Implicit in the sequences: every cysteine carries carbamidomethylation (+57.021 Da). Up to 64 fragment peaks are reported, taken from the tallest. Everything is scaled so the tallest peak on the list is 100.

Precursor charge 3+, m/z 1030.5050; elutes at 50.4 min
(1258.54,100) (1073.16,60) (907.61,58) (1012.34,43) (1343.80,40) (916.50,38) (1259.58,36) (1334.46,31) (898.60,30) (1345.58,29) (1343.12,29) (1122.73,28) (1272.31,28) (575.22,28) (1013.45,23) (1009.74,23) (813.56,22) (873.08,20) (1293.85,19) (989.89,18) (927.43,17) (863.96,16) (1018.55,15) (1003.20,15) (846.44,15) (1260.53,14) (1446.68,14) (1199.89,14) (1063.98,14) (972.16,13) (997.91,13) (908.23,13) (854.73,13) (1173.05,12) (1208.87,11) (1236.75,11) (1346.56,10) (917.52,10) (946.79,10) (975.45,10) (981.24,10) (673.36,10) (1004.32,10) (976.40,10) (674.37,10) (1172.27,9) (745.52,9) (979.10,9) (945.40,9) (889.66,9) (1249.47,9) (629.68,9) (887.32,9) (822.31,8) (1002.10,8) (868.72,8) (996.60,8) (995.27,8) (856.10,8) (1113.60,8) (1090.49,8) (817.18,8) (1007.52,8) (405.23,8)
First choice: SATSTVAEVVPQKDTETSPADETAVAVEEK (prob. 99%)
Modifications: none; Chemical formula: C129H213N33O54; Precursor mass error: -0.1 ppm; Matched intensity: 57%
Fragment ions:
m/z 405.23: y3
m/z 575.22: y5
m/z 673.36: y13++
m/z 813.56: b16-H2O++
m/z 822.31: b16++
m/z 846.44: y8
m/z 863.96: b17-H2O++
m/z 873.08: b17++
m/z 907.61: b18-H2O++
m/z 916.50: b18++
m/z 927.43: b10-H2O
m/z 945.40: b10
m/z 975.45: y9
m/z 1063.98: y20-H2O++
m/z 1073.16: y20++
m/z 1090.49: y10
m/z 1122.73: y21++ or b22++
m/z 1172.27: y22++
m/z 1173.05: b23++
m/z 1236.75: y23++
m/z 1258.54: y12
m/z 1259.58: y12 isotope
m/z 1272.31: y24++
m/z 1293.85: b26++
m/z 1343.12: b27++
m/z 1345.58: y13
m/z 1346.56: y13 isotope
m/z 1446.68: y14

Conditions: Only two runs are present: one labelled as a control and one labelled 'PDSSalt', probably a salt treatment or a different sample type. Digested with trypsin. Fragmentation | CID. Expect fragment mass errors of up to 0.5 m/z.